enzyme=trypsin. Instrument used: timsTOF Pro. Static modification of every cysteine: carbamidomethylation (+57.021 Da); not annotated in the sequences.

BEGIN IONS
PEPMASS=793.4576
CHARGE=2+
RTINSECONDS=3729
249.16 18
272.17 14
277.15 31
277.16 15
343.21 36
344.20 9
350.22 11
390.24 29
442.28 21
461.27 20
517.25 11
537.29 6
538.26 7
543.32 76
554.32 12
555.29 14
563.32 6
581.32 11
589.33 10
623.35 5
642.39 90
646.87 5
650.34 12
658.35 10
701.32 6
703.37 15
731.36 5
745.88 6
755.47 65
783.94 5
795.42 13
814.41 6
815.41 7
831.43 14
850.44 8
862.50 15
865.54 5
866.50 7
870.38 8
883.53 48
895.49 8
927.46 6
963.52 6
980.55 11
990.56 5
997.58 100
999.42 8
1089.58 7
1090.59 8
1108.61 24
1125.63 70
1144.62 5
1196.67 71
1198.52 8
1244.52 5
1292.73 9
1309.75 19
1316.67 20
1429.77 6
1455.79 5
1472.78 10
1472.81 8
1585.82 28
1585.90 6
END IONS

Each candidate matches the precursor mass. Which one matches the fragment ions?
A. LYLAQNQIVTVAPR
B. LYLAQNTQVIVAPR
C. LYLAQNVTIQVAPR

It is A, LYLAQNQIVTVAPR. In terms of matched b and y ions, the counts are 19 for A, 16 for B and 16 for C.

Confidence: very high, 99%
Explained peaks:
m/z 249.16: a(2)
m/z 272.17: y(2)
m/z 277.15: b(2)
m/z 343.21: y(3)
m/z 390.24: b(3)
m/z 442.28: y(4)
m/z 461.27: b(4)
m/z 543.32: y(5)
m/z 554.32: y(10)-H2O^2
m/z 563.32: y(10)^2
m/z 589.33: b(5)
m/z 642.39: y(6)
m/z 646.87: y(12)-NH3^2
m/z 703.37: b(6)
m/z 755.47: y(7)
m/z 814.41: b(7)-NH3
m/z 831.43: b(7)
m/z 866.50: y(8)-NH3
m/z 883.53: y(8)
m/z 980.55: y(9)-NH3
m/z 997.58: y(9)
m/z 1108.61: y(10)-NH3
m/z 1125.63: y(10)
m/z 1196.67: y(11)
m/z 1292.73: y(12)-NH3
m/z 1309.75: y(12)
m/z 1455.79: y(13)-NH3
m/z 1472.81: y(13)
m/z 1585.90: prec